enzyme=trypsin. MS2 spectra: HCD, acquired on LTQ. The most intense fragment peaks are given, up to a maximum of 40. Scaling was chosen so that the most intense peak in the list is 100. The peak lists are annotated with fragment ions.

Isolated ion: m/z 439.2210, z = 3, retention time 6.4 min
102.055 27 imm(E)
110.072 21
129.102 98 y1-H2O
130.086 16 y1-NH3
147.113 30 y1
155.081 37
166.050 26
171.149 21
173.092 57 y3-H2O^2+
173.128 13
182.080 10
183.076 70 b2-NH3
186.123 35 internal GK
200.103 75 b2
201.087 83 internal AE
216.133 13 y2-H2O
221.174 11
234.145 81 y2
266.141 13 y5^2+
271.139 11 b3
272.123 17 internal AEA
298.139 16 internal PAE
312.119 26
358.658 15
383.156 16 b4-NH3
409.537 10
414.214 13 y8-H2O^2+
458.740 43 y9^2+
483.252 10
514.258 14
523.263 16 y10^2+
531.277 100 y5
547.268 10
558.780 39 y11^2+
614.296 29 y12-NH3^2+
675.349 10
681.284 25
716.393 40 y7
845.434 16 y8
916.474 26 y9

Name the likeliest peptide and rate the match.
AQAEAEGKPAESK, very high, 99%